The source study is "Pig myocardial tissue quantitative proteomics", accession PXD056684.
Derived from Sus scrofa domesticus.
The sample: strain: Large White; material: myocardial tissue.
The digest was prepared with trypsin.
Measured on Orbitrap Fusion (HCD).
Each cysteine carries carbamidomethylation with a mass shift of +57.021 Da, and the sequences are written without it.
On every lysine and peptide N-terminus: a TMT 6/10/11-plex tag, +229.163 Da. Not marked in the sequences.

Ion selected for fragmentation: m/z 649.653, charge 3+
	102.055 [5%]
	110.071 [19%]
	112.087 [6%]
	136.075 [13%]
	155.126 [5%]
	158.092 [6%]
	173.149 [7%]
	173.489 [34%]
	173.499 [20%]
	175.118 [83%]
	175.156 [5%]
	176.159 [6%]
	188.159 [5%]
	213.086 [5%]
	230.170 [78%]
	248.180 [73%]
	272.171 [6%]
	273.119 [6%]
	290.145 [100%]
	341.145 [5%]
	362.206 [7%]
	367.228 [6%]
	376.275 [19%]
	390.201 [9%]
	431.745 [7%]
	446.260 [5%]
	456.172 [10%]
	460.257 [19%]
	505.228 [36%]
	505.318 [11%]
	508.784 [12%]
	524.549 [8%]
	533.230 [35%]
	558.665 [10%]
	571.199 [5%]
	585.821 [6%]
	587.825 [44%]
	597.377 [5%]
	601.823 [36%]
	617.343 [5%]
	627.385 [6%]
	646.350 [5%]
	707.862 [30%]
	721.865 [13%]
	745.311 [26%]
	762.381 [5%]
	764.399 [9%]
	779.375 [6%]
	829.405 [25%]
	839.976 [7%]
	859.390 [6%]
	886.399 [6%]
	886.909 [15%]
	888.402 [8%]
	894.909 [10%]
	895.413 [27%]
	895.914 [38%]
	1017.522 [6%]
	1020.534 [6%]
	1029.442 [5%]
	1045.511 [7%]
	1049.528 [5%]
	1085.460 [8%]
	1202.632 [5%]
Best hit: CDKGPWPDQDDR
Match confidence: very strong, 99%
Other possibilities: nothing close
Matched intensity: 54%
Bonds covered: 9 of 11
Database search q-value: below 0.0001
Measured neutral mass: 1945.937 Da
Order not shown by the fragments: P7-D8, Q9-D10
Marked peaks: y2 290.145; y1 175.118; whole tag 230.170; b6++ 601.823; b2 505.228; y4 533.230; b8++ 707.862; y6 745.311; b10++ 829.405; b4++ 460.257; y10++ 721.865; b5++ 508.784; internal PDQD 456.172; b1 390.201; y9 1085.460; b3++ 431.745; a1 362.206; y1-NH3 158.092; y2-NH3 273.119; y11++ 779.375; imm. R-NH3 112.087; internal PDQDD 571.199; b6 1202.632; internal PDQ 341.145; internal PD 213.086